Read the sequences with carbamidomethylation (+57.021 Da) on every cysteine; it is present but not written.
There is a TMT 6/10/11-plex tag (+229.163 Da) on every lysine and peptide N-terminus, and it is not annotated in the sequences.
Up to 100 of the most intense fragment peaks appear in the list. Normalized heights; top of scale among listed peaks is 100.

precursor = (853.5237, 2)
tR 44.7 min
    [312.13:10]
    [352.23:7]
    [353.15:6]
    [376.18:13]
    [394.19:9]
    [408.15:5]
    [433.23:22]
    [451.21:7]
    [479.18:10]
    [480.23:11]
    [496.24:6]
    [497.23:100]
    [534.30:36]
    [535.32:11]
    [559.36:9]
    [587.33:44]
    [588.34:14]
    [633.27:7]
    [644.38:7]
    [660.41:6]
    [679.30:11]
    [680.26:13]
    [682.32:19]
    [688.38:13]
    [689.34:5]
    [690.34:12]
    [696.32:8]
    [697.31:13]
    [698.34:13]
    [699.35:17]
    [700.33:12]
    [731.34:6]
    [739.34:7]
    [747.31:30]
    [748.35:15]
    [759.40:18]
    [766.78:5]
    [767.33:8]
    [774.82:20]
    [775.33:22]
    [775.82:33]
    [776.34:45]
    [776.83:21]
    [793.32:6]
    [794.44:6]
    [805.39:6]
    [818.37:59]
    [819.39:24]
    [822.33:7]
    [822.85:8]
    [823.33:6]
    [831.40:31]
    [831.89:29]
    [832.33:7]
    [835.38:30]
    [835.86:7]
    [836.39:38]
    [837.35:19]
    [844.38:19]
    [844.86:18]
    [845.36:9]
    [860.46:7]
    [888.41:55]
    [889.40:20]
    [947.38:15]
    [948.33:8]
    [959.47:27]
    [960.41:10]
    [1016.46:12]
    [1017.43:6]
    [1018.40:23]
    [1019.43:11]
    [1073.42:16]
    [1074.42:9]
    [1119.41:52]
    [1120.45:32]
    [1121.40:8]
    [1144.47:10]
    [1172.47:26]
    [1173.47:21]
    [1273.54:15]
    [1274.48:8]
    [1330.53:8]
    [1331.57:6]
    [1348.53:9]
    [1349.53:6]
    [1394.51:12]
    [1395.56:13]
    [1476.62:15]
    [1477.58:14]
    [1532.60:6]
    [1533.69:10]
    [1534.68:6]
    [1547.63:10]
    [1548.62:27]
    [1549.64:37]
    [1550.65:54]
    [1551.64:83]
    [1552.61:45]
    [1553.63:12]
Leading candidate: KTAEAGGVTGK
How sure: 99%
Could also be: none in contention
Chemical formula: C66[13C]12H135N16[15N]3O22 | Cleavages seen: 10 of 10 | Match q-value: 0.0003 | Source protein: Poly [ADP-ribose] polymerase 1 (PARP1, P09874) | Residues whose order the peaks leave open: none
Annotation:
376.18	y1
433.23	y2
480.23	b5^2
534.30	y3
535.32	y3 13C
559.36	a1
587.33	b1
588.34	b1 13C
633.27	y4
660.41	a2
688.38	b2
689.34	b2 13C
690.34	y5
731.34	a3
747.31	y6
748.35	y6 13C
759.40	b3
818.37	y7
819.39	y7 13C
844.38	parent-18^2
860.46	a4
888.41	b4
889.40	b4 13C
947.38	y8
948.33	y8 13C
959.47	b5
960.41	b5 13C
1016.46	b6
1017.43	b6 13C
1018.40	y9
1019.43	y9 13C
1073.42	b7
1074.42	b7 13C
1119.41	y10
1120.45	y10 13C
1172.47	b8
1173.47	b8 13C
1273.54	b9
1274.48	b9 13C
1330.53	b10
1331.57	b10 13C

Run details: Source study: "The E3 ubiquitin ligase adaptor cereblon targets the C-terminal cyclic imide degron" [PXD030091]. Organisms in this study: Homo sapiens and Bos taurus. The study maps C-terminal cyclic imide post-translational modifications in proteins and tests whether the E3 ligase adaptor cereblon recognises them as degrons. Proteomes of tissues (red blood cells, bovine lens) and human cell lines were profiled by TMT-labelled quantitative proteomics to see how cereblon regulates these modifications globally. Proteins were proteolysed with trypsin. The measurements used Orbitrap Fusion Lumos as the mass spectrometer and CID for fragmentation. Fragment tolerance: 0.5 m/z.